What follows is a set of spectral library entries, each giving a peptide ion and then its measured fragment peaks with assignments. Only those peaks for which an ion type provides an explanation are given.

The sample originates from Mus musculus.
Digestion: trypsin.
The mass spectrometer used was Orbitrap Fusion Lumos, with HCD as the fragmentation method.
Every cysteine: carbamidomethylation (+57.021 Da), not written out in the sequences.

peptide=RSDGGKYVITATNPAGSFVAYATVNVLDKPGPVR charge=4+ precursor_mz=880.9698
327.208(0.10) (y6++)
359.168(0.12) (b3)
432.221(0.20) (b8++)
525.311(0.62) (y5)
530.283(0.11) (b16+++)
559.286(0.16) (b17+++)
574.804(0.13) (b11++)
601.303(0.19) (b6)
616.325(0.18) (b12-H2O++)
653.408(0.88) (y6)
673.846(0.13) (b13-NH3++)
682.346(0.23) (b13++)
720.062(0.15) (y21+++)
720.393(0.22) (y21+++ isotope)
764.930(0.10) (y14++)
768.435(0.21) (y7)
800.447(0.15) (y15++)
800.948(0.24) (y15++ isotope)
849.977(0.13) (y16++)
850.482(0.16) (y16++ isotope)
863.433(0.23) (b8)
923.519(0.11) (y17++)
924.015(0.14) (y17++ isotope)
967.030(0.10) (y18++)
967.529(0.19) (y18++ isotope)
976.518(0.21) (b9)
980.581(0.13) (y9)
995.537(0.28) (y19++)
996.046(0.49) (y19++ isotope)
1031.050(0.15) (y20++)
1031.555(0.23) (y20++ isotope)
1071.074(0.12) (y21-NH3++)
1077.578(0.14) (b10)
1079.568(1.00) (y21++)
1094.627(0.54) (y10)
1148.591(0.14) (b11)
1193.689(0.20) (y11)
1273.187(0.11) (y25++)
1294.740(0.48) (y12)
1363.699(0.32) (b13)
1365.769(0.49) (y13)
1528.843(0.36) (y14)
1529.843(0.38) (y14 isotope)
1599.873(0.47) (y15)
1600.875(0.51) (y15 isotope)
1698.934(0.14) (y16)
Probability: 0.99

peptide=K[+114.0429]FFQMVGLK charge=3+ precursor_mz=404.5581
120.081(1.00) (immonium F)
129.102(0.14) (y1-H2O)
130.086(0.12) (y1-NH3)
147.113(0.24) (y1)
203.121(0.06) (internal MV-CO)
231.116(0.04) (internal MV)
242.185(0.02) (y2-H2O)
260.106(0.02) (internal QM)
260.197(0.09) (y2)
276.133(0.07) (internal FQ)
288.137(0.12) (internal MVG)
317.219(0.44) (y3)
362.218(0.17) (a2)
372.203(0.02) (b2-H2O)
390.212(0.22) (b2)
416.287(0.36) (y4)
509.287(0.03) (a3)
519.272(0.02) (b3-H2O)
537.283(0.18) (b3)
547.326(0.32) (y5)
648.313(0.04) (b4-NH3)
658.356(0.27) (y6-NH3)
665.337(0.07) (b4)
675.386(0.12) (y6)
779.352(0.02) (b5-NH3)
796.384(0.02) (b5)
822.451(0.03) (y7)
Probability: 0.99